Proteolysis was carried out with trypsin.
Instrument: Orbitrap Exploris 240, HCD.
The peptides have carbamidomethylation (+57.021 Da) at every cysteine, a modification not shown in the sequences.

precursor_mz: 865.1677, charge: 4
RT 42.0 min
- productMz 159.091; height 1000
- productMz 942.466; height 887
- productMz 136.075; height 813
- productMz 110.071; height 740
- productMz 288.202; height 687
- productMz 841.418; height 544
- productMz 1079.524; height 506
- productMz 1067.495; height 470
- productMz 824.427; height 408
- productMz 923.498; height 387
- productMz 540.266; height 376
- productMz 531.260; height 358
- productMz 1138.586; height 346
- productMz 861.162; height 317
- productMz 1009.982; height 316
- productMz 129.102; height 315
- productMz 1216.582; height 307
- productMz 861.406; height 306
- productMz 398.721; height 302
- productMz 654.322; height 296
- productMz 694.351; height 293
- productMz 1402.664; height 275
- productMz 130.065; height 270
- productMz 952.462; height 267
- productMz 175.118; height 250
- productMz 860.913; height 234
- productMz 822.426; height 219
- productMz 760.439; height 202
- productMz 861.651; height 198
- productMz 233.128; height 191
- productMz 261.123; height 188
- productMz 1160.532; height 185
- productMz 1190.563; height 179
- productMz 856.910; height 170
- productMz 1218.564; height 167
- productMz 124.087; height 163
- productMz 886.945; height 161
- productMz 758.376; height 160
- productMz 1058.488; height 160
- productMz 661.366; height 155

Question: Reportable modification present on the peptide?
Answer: No modifications to list.

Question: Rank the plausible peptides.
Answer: YPIEHGIITNWDDMEKIWHHTFYNELR
How sure: very high

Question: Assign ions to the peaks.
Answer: 159.09 is immonium W | 942.47 is y7 | 136.08 is immonium Y | 110.07 is immonium H | 288.20 is y2 | 841.42 is y6 | 1079.52 is y8 | 1067.50 is y16^2+ | 923.50 is b8 | 540.27 is y8^2+ | 531.26 is y8-H2O^2+ | 1138.59 is b10 | 861.16 is p-NH3^4+ isotope | 1009.98 is y15^2+ | 1216.58 is y9 | 861.41 is p-NH3^4+ 2nd isotope | 654.32 is b11-NH3^2+ | 694.35 is y5 | 1402.66 is y10 | 952.46 is y14^2+ | 175.12 is y1 | 860.91 is p-NH3^4+ | 822.43 is y12^2+ | 861.65 is p-NH3^4+ 3rd isotope | 233.13 is a2 | 261.12 is b2 | 1160.53 is y17^2+ | 886.95 is y13^2+ | 758.38 is y11^2+ | 1058.49 is y16-H2O^2+

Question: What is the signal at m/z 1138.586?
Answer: m/z 1138.586 is assigned as b10, that is, the first 10 residues (YPIEHGIITN), charge 1+.